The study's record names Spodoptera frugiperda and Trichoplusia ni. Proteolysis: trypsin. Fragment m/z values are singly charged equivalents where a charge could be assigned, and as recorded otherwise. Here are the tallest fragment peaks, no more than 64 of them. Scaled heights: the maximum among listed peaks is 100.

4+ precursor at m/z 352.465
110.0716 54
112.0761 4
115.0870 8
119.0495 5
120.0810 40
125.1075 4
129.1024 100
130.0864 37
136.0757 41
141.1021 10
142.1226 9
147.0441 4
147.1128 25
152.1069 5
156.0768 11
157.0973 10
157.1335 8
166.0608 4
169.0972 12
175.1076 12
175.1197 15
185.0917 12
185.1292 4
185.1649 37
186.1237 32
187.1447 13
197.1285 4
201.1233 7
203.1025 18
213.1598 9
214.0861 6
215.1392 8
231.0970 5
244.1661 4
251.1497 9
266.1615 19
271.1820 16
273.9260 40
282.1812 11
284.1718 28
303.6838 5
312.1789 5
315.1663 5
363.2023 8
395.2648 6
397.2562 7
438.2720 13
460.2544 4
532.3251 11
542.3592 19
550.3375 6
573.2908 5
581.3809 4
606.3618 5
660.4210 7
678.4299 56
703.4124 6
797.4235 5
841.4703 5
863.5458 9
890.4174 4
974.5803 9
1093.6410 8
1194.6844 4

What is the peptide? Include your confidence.
1. VLTTEGKPALIHK (confidence 99%)

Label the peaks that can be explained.
| m/z | ion |
|---|---|
| 110.0716 | imm H |
| 129.1024 | y1-H2O |
| 130.0864 | y1-NH3 |
| 147.1128 | y1 |
| 185.1649 | a2 |
| 213.1598 | b2 |
| 266.1615 | y2-H2O |
| 282.1812 | PAL internal |
| 284.1718 | y2 |
| 315.1663 | EGK internal |
| 395.2648 | PALI internal |
| 397.2562 | y3 |
| 532.3251 | PALIH internal |
| 581.3809 | y5 |
| 678.4299 | y6 |
| 863.5458 | y8 |
| 974.5803 | y9-H2O |
| 1093.6410 | y10 |
| 1194.6844 | y11 |

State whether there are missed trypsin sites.
Missed cleavages: none.

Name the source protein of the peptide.
RNA helicase (LOC118270231, A0A9R0DV37, Spodoptera frugiperda), residues 1030 to 1042; the same sequence is also encoded elsewhere (other genes: 1).